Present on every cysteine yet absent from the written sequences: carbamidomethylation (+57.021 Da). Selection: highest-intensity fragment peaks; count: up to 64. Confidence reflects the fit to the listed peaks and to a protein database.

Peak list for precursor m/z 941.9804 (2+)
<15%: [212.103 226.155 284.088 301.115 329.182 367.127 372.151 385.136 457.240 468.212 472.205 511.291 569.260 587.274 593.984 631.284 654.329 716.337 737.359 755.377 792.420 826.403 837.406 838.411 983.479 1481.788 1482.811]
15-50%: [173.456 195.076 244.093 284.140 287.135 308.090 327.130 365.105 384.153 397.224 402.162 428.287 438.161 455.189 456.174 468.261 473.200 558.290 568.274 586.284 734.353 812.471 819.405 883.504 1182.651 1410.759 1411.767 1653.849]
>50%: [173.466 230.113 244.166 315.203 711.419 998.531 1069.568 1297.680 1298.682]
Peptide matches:
* TQGDAIDLADATPWIAPK: secure, 99%
Chemical formula: C84H131N21O28 | Calculated monoisotopic mass: 1881.9472 Da | Precursor error: -0.5 ppm | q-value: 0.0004 | Precursor neutral mass: 1881.946 Da | Residues the ladder does not order: T1-Q2, P13-W14, P17-K18
Ions assigned:
* 711.419 = y6
* 1298.682 = y12 M+1
* 1297.680 = y12
* 315.203 = y3
* 1069.568 = y10
* 230.113 = b2
* 244.166 = y2
* 998.531 = y9
* 1182.651 = y11
* 883.504 = y8
* 455.189 = b5-H2O
* 473.200 = b5
* 1411.767 = y13 M+1
* 397.224 = int. PWI
* 1410.759 = y13
* 468.261 = int. PWIA
* 1653.849 = y16
* 402.162 = b4
* 428.287 = y4
* 384.153 = b4-H2O
* 244.093 = int. GDA
* 284.140 = int. PW
* 456.174 = b5-NH3
* 568.274 = b6-H2O
* 812.471 = y7
* 586.284 = b6
* 287.135 = b3
* 558.290 = a6
* 301.115 = int. QGD
* 212.103 = b2-H2O
* 569.260 = b6-NH3
* 1481.788 = y14
* 385.136 = b4-NH3
* 226.155 = y2-H2O
* 372.151 = int. QGDA

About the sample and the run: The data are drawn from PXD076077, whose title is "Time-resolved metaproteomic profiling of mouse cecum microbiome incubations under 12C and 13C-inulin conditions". The peptides result from digestion with trypsin. Fragmentation by HCD; spectra measured on Orbitrap Fusion.